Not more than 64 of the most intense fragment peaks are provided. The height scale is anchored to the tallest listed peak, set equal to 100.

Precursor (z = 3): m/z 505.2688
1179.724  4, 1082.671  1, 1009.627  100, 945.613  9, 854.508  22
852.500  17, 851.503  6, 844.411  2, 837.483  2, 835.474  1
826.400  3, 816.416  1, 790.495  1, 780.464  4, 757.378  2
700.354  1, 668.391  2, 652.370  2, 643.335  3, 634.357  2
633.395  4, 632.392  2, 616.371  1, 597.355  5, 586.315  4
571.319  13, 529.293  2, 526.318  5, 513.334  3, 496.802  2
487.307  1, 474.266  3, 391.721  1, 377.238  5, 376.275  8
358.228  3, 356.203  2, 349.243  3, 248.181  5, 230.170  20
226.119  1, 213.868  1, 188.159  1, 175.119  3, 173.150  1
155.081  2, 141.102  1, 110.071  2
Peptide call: (+229.16)-QGGGGGGGSVPGIER
Est. probability: 90%
Chemical formula: C59[13C]4H105N20[15N]O22
Monoisotopic mass: 1512.7848 Da
Explained intensity: 21%
Bonds covered: 10 of 14
Protein's organism: Homo sapiens
Order not shown by the fragments: G12-E14
Matched peaks: 230.170 whole tag, 571.319 y5, 586.315 b5, 358.228 b1, 175.119 y1, 643.335 b6, 474.266 y4, 826.400 b9-H2O, 529.293 b4, 844.411 b9, 757.378 b8, 816.416 a9, 700.354 b7

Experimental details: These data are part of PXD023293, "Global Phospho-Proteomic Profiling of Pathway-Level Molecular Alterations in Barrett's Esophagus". Origin (species): Homo sapiens. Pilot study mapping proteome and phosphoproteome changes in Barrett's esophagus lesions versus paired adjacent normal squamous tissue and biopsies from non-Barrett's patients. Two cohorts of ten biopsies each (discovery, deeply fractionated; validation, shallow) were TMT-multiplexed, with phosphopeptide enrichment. Proteins were cut into peptides with trypsin. The experiment used Q Exactive HF-X as its mass spectrometer. Note that fragments of known charge are reported as if singly charged.